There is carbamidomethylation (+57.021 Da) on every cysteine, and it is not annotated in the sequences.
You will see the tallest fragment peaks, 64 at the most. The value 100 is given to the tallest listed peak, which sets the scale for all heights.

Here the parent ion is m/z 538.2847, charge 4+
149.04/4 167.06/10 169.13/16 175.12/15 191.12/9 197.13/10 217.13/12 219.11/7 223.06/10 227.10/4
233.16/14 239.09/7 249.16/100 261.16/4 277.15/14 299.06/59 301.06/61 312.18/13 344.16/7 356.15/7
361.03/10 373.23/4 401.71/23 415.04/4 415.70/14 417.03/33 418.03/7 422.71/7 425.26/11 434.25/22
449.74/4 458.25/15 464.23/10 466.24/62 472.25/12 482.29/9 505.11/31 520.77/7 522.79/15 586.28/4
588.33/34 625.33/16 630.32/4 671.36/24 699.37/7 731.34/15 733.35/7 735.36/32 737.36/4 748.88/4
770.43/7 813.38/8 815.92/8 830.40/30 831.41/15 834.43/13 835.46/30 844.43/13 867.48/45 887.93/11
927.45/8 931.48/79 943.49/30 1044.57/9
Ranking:
1) LYPFKNDEVLPVM[Oxidation]YIHR	0.99
Molecular formula: C101H152N24O26S | Monoisotopic mass: 2149.1030 Da | Intensity explained: 48% | Protein match: Smad nuclear-interacting protein 1 (SNIP1, Q8TAD8) | Residues: 261-277 | Taxon: Homo sapiens
Peak identities: 175.12 [y1], 249.16 [a2], 277.15 [b2], 312.18 [y2], 344.16 [int PVM[Oxidation]], 373.23 [int PFK], 425.26 [y3], 434.25 [y7-64^2+], 466.24 [y7^2+], 522.79 [y8^2+], 588.33 [y4], 625.33 [y15^3+], 671.36 [y5-64], 699.37 [b12-18^2+], 731.34 [int PFKNDE], 735.36 [y5], 770.43 [y6-64], 834.43 [y6], 867.48 [y7-64], 931.48 [y7], 1044.57 [y8]

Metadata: Organism(s): Homo sapiens. Conditions of this sample: strain: HEK293T; material: cells. Proteins were proteolysed with trypsin. Dissociation method: HCD.